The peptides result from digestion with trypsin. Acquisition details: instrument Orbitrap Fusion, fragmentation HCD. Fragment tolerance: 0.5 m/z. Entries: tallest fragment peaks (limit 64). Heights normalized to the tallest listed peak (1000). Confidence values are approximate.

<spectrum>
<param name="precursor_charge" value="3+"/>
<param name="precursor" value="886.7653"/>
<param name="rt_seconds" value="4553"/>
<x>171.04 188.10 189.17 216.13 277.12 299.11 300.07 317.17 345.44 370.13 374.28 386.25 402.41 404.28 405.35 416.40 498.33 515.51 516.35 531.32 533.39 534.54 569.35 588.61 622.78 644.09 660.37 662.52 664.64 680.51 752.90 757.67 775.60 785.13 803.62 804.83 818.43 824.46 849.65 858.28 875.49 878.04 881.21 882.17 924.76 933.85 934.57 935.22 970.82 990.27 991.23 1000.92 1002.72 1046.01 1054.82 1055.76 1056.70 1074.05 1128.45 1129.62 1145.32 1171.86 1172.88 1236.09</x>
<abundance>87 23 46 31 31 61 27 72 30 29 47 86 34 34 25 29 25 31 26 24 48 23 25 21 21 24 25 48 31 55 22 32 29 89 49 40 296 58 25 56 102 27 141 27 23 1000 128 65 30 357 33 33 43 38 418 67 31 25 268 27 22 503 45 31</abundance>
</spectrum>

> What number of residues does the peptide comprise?
Residue count: 23.

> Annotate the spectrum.
  374.28 y(3)
  803.62 y(7)
  785.13 y(13)++
  849.65 y(14)++
  933.85 y(16)++
  990.27 y(17)++
  1054.82 y(18)++
  1128.45 y(19)++
  1171.86 y(20)++
  189.17 b(2)
  317.17 b(3)
  404.28 b(4)
  680.51 b(6)
  818.43 y(21)-H2O+++
  171.04 b(2)-H2O
  386.25 b(4)-H2O
  533.39 b(5)-H2O
  881.21 precursor-H2O+++
  534.54 b(5)-H2O 13C

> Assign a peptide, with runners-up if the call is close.
* STQSFEIPAEFREFADKSVDQAR, 99%

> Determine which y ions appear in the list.
y3, y7, y13, y14, y16, y17, y18, y19 and y20.

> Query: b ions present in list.
b2, b3, b4 and b6.

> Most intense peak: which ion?
The ion y(16)++ gives the peak at m/z 933.85; it corresponds to the last 16 residues (PAEFREFADKSVDQAR), charge 2+.